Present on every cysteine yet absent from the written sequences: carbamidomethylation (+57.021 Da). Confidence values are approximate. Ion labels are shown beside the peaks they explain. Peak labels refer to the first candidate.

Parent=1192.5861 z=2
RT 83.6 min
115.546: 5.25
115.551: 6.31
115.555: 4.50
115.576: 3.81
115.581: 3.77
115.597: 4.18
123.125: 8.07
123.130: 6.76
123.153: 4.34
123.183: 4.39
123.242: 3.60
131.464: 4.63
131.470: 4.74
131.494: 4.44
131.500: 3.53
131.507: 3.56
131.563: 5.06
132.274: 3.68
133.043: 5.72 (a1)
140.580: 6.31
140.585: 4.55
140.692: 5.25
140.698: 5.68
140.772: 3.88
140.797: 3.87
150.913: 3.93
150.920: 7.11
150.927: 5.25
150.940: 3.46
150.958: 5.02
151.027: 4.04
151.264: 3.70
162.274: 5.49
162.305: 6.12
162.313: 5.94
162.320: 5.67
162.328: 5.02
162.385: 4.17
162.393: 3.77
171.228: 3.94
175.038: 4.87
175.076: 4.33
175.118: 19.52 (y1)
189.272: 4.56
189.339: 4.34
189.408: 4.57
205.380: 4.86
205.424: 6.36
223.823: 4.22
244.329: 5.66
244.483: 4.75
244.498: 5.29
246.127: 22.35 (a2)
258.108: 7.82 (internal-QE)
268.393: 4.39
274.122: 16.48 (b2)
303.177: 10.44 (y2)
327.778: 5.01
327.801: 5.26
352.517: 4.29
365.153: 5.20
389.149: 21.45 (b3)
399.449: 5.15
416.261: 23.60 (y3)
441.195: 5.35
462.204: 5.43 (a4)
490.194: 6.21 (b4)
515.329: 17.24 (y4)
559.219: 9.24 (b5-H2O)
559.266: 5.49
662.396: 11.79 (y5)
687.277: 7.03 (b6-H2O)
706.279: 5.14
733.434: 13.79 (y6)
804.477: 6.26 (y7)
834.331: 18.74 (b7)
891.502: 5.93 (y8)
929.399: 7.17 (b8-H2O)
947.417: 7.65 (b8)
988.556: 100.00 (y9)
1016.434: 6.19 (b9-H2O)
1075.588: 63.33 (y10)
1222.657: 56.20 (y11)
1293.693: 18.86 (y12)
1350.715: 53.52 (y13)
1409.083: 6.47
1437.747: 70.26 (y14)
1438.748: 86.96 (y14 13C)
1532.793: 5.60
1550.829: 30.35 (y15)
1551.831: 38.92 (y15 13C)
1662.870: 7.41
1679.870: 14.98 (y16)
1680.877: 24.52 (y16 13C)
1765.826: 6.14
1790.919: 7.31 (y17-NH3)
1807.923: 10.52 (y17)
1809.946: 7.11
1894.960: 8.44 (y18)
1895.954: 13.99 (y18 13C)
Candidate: CLDTSQELSGAFSPSAAFVLQR (confidence 99%)
Mass error: +4.1 ppm; Share of listed intensity explained: 73%; Source protein: Fibronectin type III domain-containing protein 3B (FNDC3B, Q53EP0); Observed mass: 2383.158 Da

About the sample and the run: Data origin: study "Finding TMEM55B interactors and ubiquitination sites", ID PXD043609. The sample was taken from Homo sapiens. Adenovirus-expressed TMEM55B-WT-GFP or P66A-GFP in U2OS cells, ±300 µM NaAsO2 for 2 h; GFP-Trap immunoprecipitation, SDS-PAGE gel bands, TCEP/chloroacetamide, chymotrypsin digestion; nanoLC (Ultimate 3000) on Orbitrap Fusion Lumos; Mascot/Proteome Discoverer label-free AUC. Sample details: strain: U2OS; material: cells; genotype: overexpression of TMEM55B-GFP; extract: GFP immunoprecipitation, gel bands. Fragment spectra were generated by HCD and measured on Orbitrap Fusion Lumos.